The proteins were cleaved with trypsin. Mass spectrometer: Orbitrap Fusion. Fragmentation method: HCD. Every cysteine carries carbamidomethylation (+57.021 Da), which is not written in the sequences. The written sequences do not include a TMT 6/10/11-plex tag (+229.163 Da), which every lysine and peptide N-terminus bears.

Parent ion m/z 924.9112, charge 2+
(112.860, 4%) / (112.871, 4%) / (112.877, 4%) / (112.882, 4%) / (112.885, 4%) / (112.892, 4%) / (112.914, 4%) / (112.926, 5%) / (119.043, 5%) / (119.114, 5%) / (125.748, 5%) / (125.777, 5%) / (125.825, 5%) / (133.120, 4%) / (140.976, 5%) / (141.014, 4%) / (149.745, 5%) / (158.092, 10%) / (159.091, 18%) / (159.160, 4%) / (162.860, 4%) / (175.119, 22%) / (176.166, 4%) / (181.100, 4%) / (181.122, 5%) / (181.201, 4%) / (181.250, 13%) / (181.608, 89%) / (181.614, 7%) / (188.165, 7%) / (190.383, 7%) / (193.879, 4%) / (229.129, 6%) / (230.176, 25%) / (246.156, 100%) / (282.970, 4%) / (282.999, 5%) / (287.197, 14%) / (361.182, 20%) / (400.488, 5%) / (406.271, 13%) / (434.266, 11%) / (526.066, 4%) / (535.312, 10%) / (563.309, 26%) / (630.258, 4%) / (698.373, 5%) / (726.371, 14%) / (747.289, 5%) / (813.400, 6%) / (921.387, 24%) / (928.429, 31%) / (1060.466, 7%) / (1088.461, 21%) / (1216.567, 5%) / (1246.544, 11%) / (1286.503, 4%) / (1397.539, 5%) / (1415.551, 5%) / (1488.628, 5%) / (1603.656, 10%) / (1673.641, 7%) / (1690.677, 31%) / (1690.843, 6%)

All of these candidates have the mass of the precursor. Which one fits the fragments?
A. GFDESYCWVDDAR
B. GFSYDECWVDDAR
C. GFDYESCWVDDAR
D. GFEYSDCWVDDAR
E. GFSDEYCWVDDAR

Best fit: D
Matched b and y ions: 11 for A, 11 for B, 11 for C, 15 for D and 11 for E.

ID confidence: firm, 99%
Identified fragments: y_1-NH3 158.092, imm W 159.091, y_1 175.119, y_2-NH3 229.129, y_2 246.156, b_1 287.197, y_3 361.182, a_2 406.271, b_2 434.266, a_3 535.312, b_3 563.309, a_4 698.373, b_4 726.371, b_5 813.400, y_7 921.387, b_6 928.429, a_7 1060.466, b_7 1088.461, y_10 1286.503, y_11-H2O 1397.539, y_11 1415.551, b_10 1488.628, b_11 1603.656